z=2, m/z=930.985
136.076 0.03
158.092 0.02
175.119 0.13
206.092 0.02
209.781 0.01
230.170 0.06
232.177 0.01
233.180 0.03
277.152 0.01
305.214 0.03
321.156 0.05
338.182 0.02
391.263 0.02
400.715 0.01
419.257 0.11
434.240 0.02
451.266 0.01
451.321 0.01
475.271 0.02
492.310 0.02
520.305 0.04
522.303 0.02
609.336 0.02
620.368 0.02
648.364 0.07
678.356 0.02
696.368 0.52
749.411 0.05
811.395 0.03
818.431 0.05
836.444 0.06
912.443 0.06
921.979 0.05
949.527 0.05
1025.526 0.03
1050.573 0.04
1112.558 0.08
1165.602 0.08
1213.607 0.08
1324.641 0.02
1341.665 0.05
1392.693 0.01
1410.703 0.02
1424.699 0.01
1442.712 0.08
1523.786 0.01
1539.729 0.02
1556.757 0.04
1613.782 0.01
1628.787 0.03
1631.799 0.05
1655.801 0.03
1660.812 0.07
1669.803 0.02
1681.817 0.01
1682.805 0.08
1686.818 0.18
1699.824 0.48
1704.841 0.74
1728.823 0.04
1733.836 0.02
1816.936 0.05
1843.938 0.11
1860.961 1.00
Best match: [+304.2071]-NTQTSITDSSALYR, probability 99%
Elemental formula: C72[13C]7H130N20[15N]2O29
Monoisotopic mass: 1859.9550 Da
Matched intensity: 59%
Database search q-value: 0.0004
Protein: Signal recognition particle receptor subunit beta (SRPRB, A0A9F2R1G5)
Position in protein: 85-98
Order not fixed by the main ion series: none
Fragment ions: y1 at 175.12, y2 at 338.18, y3 at 451.27, y4 at 522.30, y5 at 609.34, y6 at 696.37, y7 at 811.40, y8 at 912.44, y9 at 1025.53, y10 at 1112.56, y11 at 1213.61, y12 at 1341.67, y13 at 1442.71, b1 at 419.26, b2 at 520.31, b3 at 648.36, b4 at 749.41, b5 at 836.44, b6 at 949.53, b7 at 1050.57, b8 at 1165.60, b11 at 1410.70, b12 at 1523.79, y1-NH3 at 158.09, y2-NH3 at 321.16, y3-NH3 at 434.24, y6-H2O at 678.36, y12-NH3 at 1324.64, y13-H2O at 1424.70, b5-H2O at 818.43, b11-H2O at 1392.69, a1 at 391.26, a2 at 492.31, a3 at 620.37, precursor-H2O^2 at 921.98, precursor at 1860.96, int LY at 277.15, immonium Y at 136.08, tag ion at 305.21

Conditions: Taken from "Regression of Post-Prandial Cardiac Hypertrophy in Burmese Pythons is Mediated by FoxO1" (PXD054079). The biological material was derived from Python bivittatus. Sample conditions: material: heart ventricle tissue; mixed: pooled feeding timepoints (TMT multiplex). Enzyme used for proteolysis: trypsin. The mass spectrometer used for acquisition was Q Exactive HF-X. The software merged each recognised isotope cluster into one peak at charge 1.